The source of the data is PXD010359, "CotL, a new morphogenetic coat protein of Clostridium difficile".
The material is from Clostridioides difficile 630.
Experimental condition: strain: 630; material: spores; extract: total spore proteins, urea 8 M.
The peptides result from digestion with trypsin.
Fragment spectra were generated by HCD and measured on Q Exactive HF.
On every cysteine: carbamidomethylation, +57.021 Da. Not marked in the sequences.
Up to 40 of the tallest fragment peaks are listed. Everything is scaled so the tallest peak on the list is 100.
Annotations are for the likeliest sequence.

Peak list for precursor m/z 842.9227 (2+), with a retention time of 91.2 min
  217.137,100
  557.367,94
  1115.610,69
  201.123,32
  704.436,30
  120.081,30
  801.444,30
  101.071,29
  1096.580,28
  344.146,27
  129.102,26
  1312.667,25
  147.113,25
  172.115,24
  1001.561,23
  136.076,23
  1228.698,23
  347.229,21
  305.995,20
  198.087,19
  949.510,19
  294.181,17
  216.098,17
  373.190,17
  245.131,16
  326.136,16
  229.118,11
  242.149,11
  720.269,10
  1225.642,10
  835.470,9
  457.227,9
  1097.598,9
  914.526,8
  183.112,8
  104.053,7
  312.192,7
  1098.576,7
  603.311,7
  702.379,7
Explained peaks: 147.113 y1+ +K, 347.229 y3+ +TV, 557.367 y5+ +PL, 704.436 y6+ +F, 835.470 y7+ +M, 949.510 y8+ +N, 1096.580 y9+ +F, 1225.642 y10+ +E, 1312.667 y11+ +S, 245.131 b2+ +MI, 373.190 b3+ +Q, 129.102 y1-H2O+, 217.137 a2+, 183.112 int. TV-H2O, 198.087 int. QS-H2O, 201.123 int. TV, 216.098 int. QS, 242.149 int. IQ, 294.181 int. PLT-H2O, 312.192 int. PLT, 101.071 imm(Q), 104.053 imm(M), 120.081 imm(F)
Peptide: MIQSEFNMFPLTVK
Match probability: 99%
Formula: C77H121N17O21S2
Calculated mass: 1683.8364 Da
Precursor error: -3.3 ppm
Intensity explained: 65%
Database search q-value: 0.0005
Source protein: VWA containing CoxE family protein (CD630_22480, Q185C4)
Protein's organism: Clostridioides difficile